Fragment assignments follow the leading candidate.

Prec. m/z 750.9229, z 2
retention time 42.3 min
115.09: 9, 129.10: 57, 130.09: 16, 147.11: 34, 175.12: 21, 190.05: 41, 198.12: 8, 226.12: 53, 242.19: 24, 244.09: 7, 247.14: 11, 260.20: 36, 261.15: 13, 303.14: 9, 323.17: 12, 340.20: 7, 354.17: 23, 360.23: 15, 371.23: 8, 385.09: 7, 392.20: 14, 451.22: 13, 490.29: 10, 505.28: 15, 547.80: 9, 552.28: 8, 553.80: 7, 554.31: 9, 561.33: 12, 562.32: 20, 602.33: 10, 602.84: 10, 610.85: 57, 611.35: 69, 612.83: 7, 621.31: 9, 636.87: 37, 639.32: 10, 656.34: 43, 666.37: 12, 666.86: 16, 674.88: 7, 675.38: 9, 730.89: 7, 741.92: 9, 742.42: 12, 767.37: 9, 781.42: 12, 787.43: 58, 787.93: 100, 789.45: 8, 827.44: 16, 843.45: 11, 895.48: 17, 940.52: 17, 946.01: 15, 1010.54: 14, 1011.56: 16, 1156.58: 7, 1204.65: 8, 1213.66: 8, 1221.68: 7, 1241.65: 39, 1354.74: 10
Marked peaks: 147.11 = y(1) | 260.20 = y(2) | 490.29 = y(4) | 561.33 = y(5) | 636.87 = y(12)++ | 827.44 = b(8) | 940.52 = b(9) | 1011.56 = b(10) | 1241.65 = b(12) | 1354.74 = b(13) | 129.10 = y(1)-H2O | 130.09 = y(1)-NH3 | 242.19 = y(2)-H2O | 371.23 = y(3)-H2O | 639.32 = b(6)-H2O | 547.80 = b(11)-H2O++ | 1213.66 = a(12) | 741.92 = precursor-H2O++ | 742.42 = precursor-H2O++ isotope
Call: LDSQRGAVIATELK 0.90
PTMs: none
Calculated mass: 1499.8308 Da
Source protein: Eukaryotic translation initiation factor 3 subunit D (Eif3d, O70194)
Protein positions: 413-426
Organism: Mus musculus
Order not fixed by the main ion series: L1-D2, S3-V8, T11-E12

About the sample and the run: The sample was sourced from Mus musculus. Proteolysis: trypsin. These are HCD spectra acquired on Q Exactive HF-X.